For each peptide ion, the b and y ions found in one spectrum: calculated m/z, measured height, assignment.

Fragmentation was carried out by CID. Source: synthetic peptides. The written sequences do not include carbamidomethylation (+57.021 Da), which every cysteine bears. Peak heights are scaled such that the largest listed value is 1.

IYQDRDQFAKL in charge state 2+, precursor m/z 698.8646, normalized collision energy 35
```
260.20 ... 0.120 y2
277.15 ... 0.060 b2
331.23 ... 0.060 y3
338.67 ... 0.020 b5(2+)
396.19 ... 0.020 b6(2+)
405.21 ... 0.040 b3
439.25 ... 0.100 y7(2+)
460.22 ... 0.020 b7(2+)
478.30 ... 0.070 y4
496.76 ... 0.100 y8(2+)
520.24 ... 0.080 b4
533.75 ... 0.060 b8(2+)
560.79 ... 0.130 y9(2+)
569.27 ... 0.110 b9(2+)
606.36 ... 0.140 y5
633.32 ... 0.650 b10(2+)
642.32 ... 0.480 y10(2+)
676.34 ... 0.200 b5
721.39 ... 0.020 y6
791.37 ... 0.410 b6
877.49 ... 0.140 y7
919.43 ... 0.210 b7
992.52 ... 0.040 y8
1066.50 ... 0.250 b8
1120.57 ... 0.110 y9
1137.53 ... 1.000 b9
1283.64 ... 0.020 y10
```

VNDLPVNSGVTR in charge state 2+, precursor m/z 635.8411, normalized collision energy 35
```
214.12 ... 0.030 b2
276.17 ... 0.020 y2
329.15 ... 0.260 b3
415.23 ... 0.060 y8(2+)
432.26 ... 0.020 y4
442.23 ... 0.180 b4
471.77 ... 0.030 y9(2+)
519.29 ... 0.040 y5
529.29 ... 0.010 y10(2+)
586.31 ... 0.030 y11(2+)
732.40 ... 0.020 y7
752.39 ... 0.020 b7
829.45 ... 1.000 y8
839.43 ... 0.010 b8
942.54 ... 0.050 y9
995.52 ... 0.010 b10
1057.56 ... 0.070 y10
```

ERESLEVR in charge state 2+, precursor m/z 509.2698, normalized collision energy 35
```
175.12 ... 0.120 y1
251.62 ... 0.030 b4(2+)
274.19 ... 0.420 y2
286.15 ... 0.040 b2
403.23 ... 0.080 y3
415.19 ... 0.040 b3
444.75 ... 1.000 y7(2+)
502.23 ... 0.040 b4
516.31 ... 0.030 y4
603.35 ... 0.120 y5
615.31 ... 0.090 b5
732.39 ... 0.150 y6
744.35 ... 0.480 b6
843.42 ... 0.170 b7
```

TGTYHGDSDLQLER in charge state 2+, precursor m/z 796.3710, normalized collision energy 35
```
260.12 ... 0.010 b3
304.16 ... 0.030 y2
417.25 ... 0.050 y3
488.24 ... 0.020 y8(2+)
516.75 ... 0.030 y9(2+)
524.22 ... 0.030 b10(2+)
545.30 ... 0.070 y4
560.25 ... 0.180 b5
585.28 ... 0.430 y10(2+)
617.27 ... 0.050 b6
644.79 ... 0.020 b12(2+)
658.39 ... 0.460 y5
666.81 ... 0.200 y11(2+)
709.32 ... 0.020 b13(2+)
717.34 ... 0.170 y12(2+)
732.29 ... 0.190 b7
745.85 ... 0.080 y13(2+)
773.42 ... 0.150 y6
819.33 ... 0.030 b8
860.45 ... 0.330 y7
934.35 ... 0.250 b9
975.47 ... 0.180 y8
1032.50 ... 1.000 y9
1047.44 ... 0.080 b10
1169.55 ... 0.310 y10
1175.50 ... 0.070 b11
1288.58 ... 0.030 b12
1332.62 ... 0.020 y11
1417.62 ... 0.130 b13
```